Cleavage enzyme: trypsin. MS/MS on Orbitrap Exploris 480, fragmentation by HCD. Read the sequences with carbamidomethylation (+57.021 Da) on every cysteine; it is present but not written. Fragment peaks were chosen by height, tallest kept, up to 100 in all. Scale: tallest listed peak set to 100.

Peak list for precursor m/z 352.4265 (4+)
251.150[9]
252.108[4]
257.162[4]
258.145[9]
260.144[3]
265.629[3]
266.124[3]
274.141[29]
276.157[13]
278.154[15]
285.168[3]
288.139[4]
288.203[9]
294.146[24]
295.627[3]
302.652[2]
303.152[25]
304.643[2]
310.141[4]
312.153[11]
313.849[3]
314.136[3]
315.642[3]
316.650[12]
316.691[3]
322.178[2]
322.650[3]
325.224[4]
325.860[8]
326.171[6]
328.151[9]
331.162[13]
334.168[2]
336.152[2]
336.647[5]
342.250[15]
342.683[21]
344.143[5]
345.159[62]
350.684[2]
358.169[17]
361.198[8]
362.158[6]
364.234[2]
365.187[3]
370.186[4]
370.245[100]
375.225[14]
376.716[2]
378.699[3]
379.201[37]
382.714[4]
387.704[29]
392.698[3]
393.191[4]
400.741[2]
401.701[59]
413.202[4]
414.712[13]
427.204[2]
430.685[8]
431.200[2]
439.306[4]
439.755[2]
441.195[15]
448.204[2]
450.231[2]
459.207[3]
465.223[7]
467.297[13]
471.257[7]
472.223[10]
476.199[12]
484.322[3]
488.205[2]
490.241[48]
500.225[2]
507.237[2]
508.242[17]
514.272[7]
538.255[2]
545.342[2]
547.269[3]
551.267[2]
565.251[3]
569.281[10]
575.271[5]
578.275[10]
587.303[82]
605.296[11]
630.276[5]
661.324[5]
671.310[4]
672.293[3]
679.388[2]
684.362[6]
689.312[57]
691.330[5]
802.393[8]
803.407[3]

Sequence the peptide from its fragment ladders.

Precursor m/z 352.4265, charge 4+, neutral mass 1405.677 Da.

y ladder as read from the C-terminus, with water plus a proton (19.018) as the base:
y2 278.154: +259.136 = maybe K + M; order not shown
y3 379.201: +101.047 = T
y4 508.242: +129.041 = E
y5 605.296: +97.054 = P
From the last y ion to the whole peptide (MH+): 801.39 = a gap that this step does not resolve

The b-ion series, read from the N-terminus, with a start of 1.007 (one proton):
b? 362.158: +361.151 = a gap that this step does not resolve
b? 476.199: +114.041 = N
b? 575.271: +99.072 = V
b? 689.312: +114.041 = a mass that would fit N, or G + G
b? 802.393: +113.081 = L/I

From these steps alone: {361.151}NV{114.041}LPET{259.136}. L = Leu or Ile.

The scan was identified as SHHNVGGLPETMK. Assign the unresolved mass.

SHH accounts for the 361.151 gap (calc. 361.150).
GG accounts for the 114.041 gap (calc. 114.043).
MK accounts for the 259.136 gap (calc. 259.135).
The whole peptide comes to 1405.677 Da, against 1405.677 measured.

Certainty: 0.99
Ion assignments:
278.154 → y2
379.201 → y3
508.242 → y4
605.296 → y5
303.152 → y5^2
362.158 → b3
476.199 → b4
575.271 → b5
288.139 → b5^2
316.650 → b6^2
689.312 → b7
345.159 → b7^2
802.393 → b8
401.701 → b8^2
450.231 → b9^2
260.144 → y2-H2O
294.146 → y5-H2O^2
350.684 → y6-H2O^2
514.272 → y10-H2O^2
344.143 → b3-H2O
671.310 → b7-H2O
672.293 → b7-NH3
336.152 → b7-H2O^2
336.647 → b7-NH3^2
392.698 → b8-H2O^2
393.191 → b8-NH3^2
448.204 → a4
252.108 → HN internal
310.141 → PET-H2O internal
328.151 → PET internal
Another precursor seems to contribute: KAGLPPDVEK (3+, m/z 351.87): b3 257.162, y2 276.157, b4 370.245, y3 375.225, b5 467.297, y5 587.303, y6 684.362